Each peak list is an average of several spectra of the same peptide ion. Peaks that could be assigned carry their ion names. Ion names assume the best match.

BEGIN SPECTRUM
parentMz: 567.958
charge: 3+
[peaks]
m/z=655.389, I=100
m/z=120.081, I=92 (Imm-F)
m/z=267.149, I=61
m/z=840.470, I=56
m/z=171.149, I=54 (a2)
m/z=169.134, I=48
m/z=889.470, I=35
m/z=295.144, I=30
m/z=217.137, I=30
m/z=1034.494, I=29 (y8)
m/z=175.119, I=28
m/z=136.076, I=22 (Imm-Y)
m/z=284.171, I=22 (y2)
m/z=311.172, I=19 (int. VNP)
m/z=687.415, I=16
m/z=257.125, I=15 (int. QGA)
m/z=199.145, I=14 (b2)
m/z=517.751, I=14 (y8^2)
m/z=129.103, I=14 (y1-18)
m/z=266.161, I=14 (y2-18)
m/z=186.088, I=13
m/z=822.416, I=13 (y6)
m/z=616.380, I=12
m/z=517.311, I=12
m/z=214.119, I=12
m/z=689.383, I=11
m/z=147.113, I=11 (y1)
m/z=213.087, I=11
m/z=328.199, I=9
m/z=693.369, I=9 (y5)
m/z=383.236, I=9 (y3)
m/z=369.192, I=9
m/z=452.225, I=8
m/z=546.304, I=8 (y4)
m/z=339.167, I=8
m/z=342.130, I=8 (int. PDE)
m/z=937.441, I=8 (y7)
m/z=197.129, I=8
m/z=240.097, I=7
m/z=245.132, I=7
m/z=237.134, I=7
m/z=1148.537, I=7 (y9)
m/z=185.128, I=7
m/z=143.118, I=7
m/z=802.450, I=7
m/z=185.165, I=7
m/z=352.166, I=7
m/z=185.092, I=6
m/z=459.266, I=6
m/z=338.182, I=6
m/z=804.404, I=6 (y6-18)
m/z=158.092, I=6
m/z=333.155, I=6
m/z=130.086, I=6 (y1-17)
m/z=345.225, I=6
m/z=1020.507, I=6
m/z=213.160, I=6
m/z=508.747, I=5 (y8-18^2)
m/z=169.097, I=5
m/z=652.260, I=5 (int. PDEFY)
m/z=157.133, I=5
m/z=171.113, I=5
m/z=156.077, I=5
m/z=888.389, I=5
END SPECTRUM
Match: VVQGAVNPDEFYVHK [confident]
Modifications: none
Molecular formula: C78H116N20O23
Calculated mass: 1700.8522 Da
Backbone bonds with an ion: 10 of 14
Source protein: Phosphoenolpyruvate synthase (ppsA, P23538)
Residues: 231-245
Order not shown by the fragments: Q3-V6

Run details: The sample derives from Escherichia coli. Note that fragmentation was by HCD.